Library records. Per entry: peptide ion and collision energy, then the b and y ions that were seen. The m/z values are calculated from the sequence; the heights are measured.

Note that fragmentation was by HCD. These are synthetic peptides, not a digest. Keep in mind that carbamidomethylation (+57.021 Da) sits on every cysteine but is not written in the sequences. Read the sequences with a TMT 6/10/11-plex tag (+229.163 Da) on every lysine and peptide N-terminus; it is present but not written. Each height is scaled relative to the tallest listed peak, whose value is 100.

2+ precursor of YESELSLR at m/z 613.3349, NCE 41
175.119 95 y(1)
288.203 9 y(2)
375.235 9 y(3)
393.234 21 b(1)
488.319 32 y(4)
522.276 31 b(2)
609.308 31 b(3)
617.362 4 y(5)
704.394 26 y(6)
738.351 100 b(4)
833.436 16 y(7)
851.435 34 b(5)
938.467 23 b(6)

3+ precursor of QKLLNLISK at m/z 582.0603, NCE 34
358.247 17 b(2) 2+
376.276 13 y(1)
414.789 36 b(3) 2+
463.308 63 y(2)
471.331 71 b(4) 2+
528.352 90 b(5) 2+
584.895 100 b(6) 2+
641.437 47 b(7) 2+
684.953 9 b(8) 2+
689.476 18 y(4)
693.976 16 y(8) 2+
715.487 2 b(2)
803.519 30 y(5)
916.603 6 y(6)
941.655 2 b(4)
1029.687 2 y(7)
1168.782 2 b(6)

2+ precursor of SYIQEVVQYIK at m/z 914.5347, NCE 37
317.202 42 b(1)
376.276 89 y(1)
480.266 78 b(2)
489.360 45 y(2)
593.350 56 b(3)
652.423 50 y(3)
721.408 47 b(4)
780.482 46 y(4)
850.451 100 b(5)
879.550 50 y(5)
949.519 75 b(6)
978.619 25 y(6)
1048.588 52 b(7)
1107.661 21 y(7)
1176.646 39 b(8)
1235.720 24 y(8)
1339.710 18 b(9)
1348.804 10 y(9)
1452.794 9 b(10)
1511.867 7 y(10)

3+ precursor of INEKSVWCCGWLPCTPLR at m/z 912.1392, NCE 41
175.119 57 y(1)
288.203 3 y(2)
343.254 46 b(1)
372.197 4 y(6) 2+
385.256 34 y(3)
457.297 18 b(2)
472.302 20 b(4) 2+
486.303 14 y(4)
515.818 58 b(5) 2+
565.353 38 b(6) 2+
586.340 25 b(3)
646.334 11 y(5)
658.392 20 b(7) 2+
738.408 16 b(8) 2+
743.387 100 y(6)
818.423 17 b(9) 2+
846.934 38 b(10) 2+
856.471 32 y(7)
939.973 8 b(11) 2+
943.598 13 b(4)
996.515 5 b(12) 2+
1030.630 13 b(5)
1042.550 12 y(8)
1099.572 22 y(9)
1129.698 11 b(6)
1259.602 19 y(10)
1419.633 19 y(11)
1605.712 12 y(12)
1704.781 4 y(13)

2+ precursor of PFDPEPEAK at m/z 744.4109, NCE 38
327.223 1 b(1)
376.276 16 y(1)
447.313 23 y(2)
474.291 11 b(2)
576.355 2 y(3)
589.318 100 b(3)
673.408 52 y(4)
686.371 1 b(4)
802.451 3 y(5)
815.414 9 b(5)
899.504 45 y(6)
1014.531 3 y(7)
1041.509 2 b(7)